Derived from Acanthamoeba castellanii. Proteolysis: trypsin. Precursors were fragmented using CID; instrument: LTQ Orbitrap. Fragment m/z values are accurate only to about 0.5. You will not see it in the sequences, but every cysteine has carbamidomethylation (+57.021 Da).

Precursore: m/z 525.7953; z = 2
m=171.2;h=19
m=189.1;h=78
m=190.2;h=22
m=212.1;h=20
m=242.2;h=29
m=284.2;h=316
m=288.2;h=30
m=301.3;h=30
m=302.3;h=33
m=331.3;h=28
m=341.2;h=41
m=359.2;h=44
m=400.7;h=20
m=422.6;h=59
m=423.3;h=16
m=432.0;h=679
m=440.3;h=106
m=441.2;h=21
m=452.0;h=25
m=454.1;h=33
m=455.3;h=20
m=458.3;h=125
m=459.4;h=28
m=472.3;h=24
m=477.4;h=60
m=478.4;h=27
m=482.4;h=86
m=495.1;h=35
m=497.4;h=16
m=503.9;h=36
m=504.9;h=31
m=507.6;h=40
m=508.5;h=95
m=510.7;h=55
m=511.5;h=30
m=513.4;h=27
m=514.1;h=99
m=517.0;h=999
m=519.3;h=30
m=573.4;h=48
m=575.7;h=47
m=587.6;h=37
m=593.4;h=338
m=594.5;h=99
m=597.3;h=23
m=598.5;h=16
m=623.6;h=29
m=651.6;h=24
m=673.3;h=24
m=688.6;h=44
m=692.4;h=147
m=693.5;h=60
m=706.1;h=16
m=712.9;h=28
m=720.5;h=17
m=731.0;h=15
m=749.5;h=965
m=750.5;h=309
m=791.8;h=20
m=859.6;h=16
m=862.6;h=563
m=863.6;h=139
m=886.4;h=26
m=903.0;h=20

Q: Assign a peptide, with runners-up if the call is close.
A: STIGVDFALK (prob. 0.99)

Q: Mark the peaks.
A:
- b2-H2O, 171.2
- b2, 189.1
- y2-H2O, 242.2
- b3-H2O, 284.2
- b3, 302.3
- b4-H2O, 341.2
- b4, 359.2
- y8++, 432.0
- b5-H2O, 440.3
- b5-H2O 13C, 441.2
- b5, 458.3
- b5 13C, 459.4
- y9++, 482.4
- parent-H2O++, 517.0
- b6, 573.4
- y5, 593.4
- y5 13C, 594.5
- y6, 692.4
- y6 13C, 693.5
- y7, 749.5
- y7 13C, 750.5
- y8, 862.6
- y8 13C, 863.6

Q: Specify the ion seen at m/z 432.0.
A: Identity of m/z 432.0: y8++ - the last 8 residues (IGVDFALK), charge 2+.

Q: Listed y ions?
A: y5, y6, y7, y8 and y9.

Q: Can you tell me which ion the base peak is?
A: The identity of the m/z 517.0 peak is parent-H2O++: the whole peptide after loss of water.